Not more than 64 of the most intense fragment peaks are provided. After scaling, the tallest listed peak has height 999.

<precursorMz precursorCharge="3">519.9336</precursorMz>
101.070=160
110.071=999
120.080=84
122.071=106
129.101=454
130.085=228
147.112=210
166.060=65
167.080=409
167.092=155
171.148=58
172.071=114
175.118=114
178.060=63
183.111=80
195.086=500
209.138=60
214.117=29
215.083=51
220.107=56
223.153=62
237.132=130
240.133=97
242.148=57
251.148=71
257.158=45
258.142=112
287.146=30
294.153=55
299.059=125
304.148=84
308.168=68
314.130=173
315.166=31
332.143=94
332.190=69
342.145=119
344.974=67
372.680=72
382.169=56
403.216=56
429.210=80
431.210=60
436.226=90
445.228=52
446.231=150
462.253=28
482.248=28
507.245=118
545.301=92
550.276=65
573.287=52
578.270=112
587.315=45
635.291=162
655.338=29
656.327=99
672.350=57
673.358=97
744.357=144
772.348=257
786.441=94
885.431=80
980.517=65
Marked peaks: {"110.071": "imm(H)", "195.086": "HG internal", "129.101": "y1-H2O", "772.348": "b7", "130.085": "y1-NH3", "147.112": "y1", "635.291": "b6", "101.070": "imm(Q)", "167.092": "HG-CO internal", "446.231": "y4", "744.357": "a7", "237.132": "VH internal", "342.145": "b3", "507.245": "b9^2", "172.071": "NG internal", "258.142": "y2-NH3", "578.270": "b5", "656.327": "y6-NH3", "673.358": "y6", "786.441": "y7", "332.143": "HGH internal", "545.301": "y5", "436.226": "GHIQ internal", "885.431": "b8", "251.148": "HI internal", "332.190": "y3", "308.168": "GHI internal", "550.276": "a5", "980.517": "y9", "223.153": "HI-CO internal", "431.210": "VHGH internal", "209.138": "VH-CO internal", "242.148": "IQ internal", "294.153": "VHG internal", "445.228": "HGHI internal", "215.083": "a2", "257.158": "y2-H2O", "315.166": "y3-NH3", "214.117": "VN internal", "482.248": "y9-NH3^2", "462.253": "y8^2"}
Likeliest peptide: (-17.03)-QMVVHGHIQVNGQK, probability 0.99
Modified residues: cyclisation to pyroglutamate on the N-terminus
Molecular formula: C67H108N22O19S
Theoretical neutral mass: 1556.7882 Da
Share of listed intensity explained: 73%
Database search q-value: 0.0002
Source protein: Small ribosomal subunit protein uS4 (rpsD, Q9KXP5)
Species: Streptomyces coelicolor
Measured neutral mass: 1556.779 Da

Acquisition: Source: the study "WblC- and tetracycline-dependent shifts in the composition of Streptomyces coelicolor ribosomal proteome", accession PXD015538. The sample analysed here came from Streptomyces coelicolor A3(2). Sample details: strain: A3(2); material: 70S ribosome fraction; genotype: wild type; treatment: untreated. Digestion protease: trypsin. Setup: Q Exactive, HCD.